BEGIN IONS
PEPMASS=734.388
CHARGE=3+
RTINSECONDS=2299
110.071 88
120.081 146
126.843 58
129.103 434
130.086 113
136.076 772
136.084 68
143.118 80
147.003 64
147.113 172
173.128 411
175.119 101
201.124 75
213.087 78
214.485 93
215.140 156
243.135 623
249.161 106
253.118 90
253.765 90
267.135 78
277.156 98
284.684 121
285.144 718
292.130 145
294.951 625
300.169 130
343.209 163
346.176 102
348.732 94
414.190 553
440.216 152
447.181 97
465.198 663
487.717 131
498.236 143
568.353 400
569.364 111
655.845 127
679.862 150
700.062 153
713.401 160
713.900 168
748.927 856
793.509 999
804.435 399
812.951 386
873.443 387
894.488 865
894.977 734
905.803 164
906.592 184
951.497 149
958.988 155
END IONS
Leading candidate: [Acetyl]-ELEYQANNQYIPKPKPAR
Probability correct: 99%
Mods: acetylation on the N-terminus
Chemical formula: C99H153N27O30
Calculated monoisotopic mass: 2200.1277 Da
Explained intensity: 58%
Cleavages seen: 11 of 17
Species: Homo sapiens
Measured neutral mass: 2200.142 Da
Fragment assignments:
175.12  y1
343.21  y3
568.35  y5
284.68  y5 2+
348.73  y6 2+
793.51  y7
906.59  y8
713.40  y12 2+
748.93  y13 2+
812.95  y14 2+
894.49  y15 2+
958.99  y16 2+
285.14  b2
414.19  b3
804.44  y14-NH3 2+
267.14  b2-H2O
215.14  int LE-CO
243.14  int LE
249.16  int YI-CO
277.16  int YI
292.13  int YQ
136.08  imm(Y)
713.90  y12 2+ M+1

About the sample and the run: The specimen is from Homo sapiens. The digestion used trypsin. Fragmentation | HCD.